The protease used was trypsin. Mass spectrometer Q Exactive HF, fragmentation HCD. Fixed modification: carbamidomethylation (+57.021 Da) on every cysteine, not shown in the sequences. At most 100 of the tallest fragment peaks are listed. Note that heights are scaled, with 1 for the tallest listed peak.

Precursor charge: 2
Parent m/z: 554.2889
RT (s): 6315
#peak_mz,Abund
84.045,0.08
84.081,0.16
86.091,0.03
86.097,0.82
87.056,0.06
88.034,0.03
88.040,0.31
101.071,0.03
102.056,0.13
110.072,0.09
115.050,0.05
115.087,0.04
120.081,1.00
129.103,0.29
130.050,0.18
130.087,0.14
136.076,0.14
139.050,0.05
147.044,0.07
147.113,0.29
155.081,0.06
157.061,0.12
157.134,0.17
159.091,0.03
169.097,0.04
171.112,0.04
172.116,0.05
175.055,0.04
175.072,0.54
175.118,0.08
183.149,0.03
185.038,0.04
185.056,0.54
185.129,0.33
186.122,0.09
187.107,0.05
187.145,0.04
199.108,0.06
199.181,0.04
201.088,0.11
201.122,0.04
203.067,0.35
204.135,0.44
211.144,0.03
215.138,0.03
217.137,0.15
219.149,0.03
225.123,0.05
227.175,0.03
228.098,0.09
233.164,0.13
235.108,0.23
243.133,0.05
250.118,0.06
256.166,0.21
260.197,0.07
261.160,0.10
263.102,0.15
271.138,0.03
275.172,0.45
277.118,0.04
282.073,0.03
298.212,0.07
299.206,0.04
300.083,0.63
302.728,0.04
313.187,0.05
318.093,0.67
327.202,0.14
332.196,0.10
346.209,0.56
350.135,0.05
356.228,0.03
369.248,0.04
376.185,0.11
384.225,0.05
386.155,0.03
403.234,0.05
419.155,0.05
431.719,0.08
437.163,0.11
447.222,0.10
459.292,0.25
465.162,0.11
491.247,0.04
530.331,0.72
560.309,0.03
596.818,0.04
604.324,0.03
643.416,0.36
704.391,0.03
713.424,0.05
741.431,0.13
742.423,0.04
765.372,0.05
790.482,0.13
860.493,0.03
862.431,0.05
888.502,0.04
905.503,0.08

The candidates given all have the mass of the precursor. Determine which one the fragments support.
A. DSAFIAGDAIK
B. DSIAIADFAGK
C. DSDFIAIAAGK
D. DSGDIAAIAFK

C - DSDFIAIAAGK.

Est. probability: 99%
Labelled peaks: 147.113 y1 | 204.135 y2 | 275.172 y3 | 346.209 y4 | 459.292 y5 | 530.331 y6 | 643.416 y7 | 790.482 y8 | 905.503 y9 | 203.067 b2 | 318.093 b3 | 465.162 b4 | 129.103 y1-H2O | 130.087 y1-NH3 | 186.122 y2-H2O | 187.107 y2-NH3 | 185.056 b2-H2O | 300.083 b3-H2O | 88.040 a1 | 175.072 a2 | 157.134 int(IA-CO) | 185.129 int(IA) | 233.164 int(FI-CO) | 235.108 int(DF-CO) | 256.166 int(AIA) | 261.160 int(FI) | 263.102 int(DF) | 298.212 int(IAI) | 313.187 int(IAAG) | 327.202 int(AIAA) | 332.196 int(FIA) | 350.135 int(SDF) | 369.248 int(IAIA) | 376.185 int(DFI) | 447.222 int(DFIA) | 84.081 imm. K-NH3 | 86.097 imm. L/I | 120.081 imm. F